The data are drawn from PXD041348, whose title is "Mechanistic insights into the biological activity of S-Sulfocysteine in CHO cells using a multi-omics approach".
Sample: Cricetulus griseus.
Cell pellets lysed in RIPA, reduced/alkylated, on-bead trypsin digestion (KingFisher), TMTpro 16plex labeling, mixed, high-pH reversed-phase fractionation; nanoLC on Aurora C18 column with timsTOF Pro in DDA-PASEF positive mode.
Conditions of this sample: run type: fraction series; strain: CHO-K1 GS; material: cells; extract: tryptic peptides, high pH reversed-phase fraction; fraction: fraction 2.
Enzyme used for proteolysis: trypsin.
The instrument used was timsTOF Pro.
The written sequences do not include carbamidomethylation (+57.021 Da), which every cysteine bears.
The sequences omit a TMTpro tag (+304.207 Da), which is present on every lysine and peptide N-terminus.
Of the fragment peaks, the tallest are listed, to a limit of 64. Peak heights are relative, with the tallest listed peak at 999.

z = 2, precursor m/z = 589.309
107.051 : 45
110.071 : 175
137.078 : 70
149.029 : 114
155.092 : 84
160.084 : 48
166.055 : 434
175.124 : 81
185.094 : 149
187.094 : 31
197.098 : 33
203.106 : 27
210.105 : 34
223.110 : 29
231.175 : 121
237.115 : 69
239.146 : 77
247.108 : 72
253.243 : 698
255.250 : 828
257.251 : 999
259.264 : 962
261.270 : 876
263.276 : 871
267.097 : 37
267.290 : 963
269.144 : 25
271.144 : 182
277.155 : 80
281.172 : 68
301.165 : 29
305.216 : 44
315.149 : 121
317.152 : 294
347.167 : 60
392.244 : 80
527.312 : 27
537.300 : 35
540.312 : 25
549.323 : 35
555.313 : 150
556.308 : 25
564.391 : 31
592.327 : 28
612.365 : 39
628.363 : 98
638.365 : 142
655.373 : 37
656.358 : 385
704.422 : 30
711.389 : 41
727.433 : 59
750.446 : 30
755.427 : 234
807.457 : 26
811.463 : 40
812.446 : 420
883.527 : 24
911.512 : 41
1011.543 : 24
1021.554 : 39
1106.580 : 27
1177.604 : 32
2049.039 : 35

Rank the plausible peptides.
SYTVGVTM[Oxidation]
ID confidence: near certain, 99%

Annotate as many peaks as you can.
166.055: y1+
267.097: y2+
305.216: cleaved tag
392.244: b1+
527.312: a2+
537.300: b2-H2O+
555.313: b2+
628.363: a3+
656.358: b3+
727.433: a4+
755.427: b4+
812.446: b5+
911.512: b6+
1177.604: prec+

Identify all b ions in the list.
b1, b2, b3, b4, b5 and b6.

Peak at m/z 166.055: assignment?
The signal at m/z 166.055 is annotated y1+: the last residue (M), charge 1+.

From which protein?
Serpin H1 (Serpinh1, Q9Z1W7), residues 228 to 235 (other genes whose proteins hold it: 2).

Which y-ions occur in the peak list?
y1 and y2.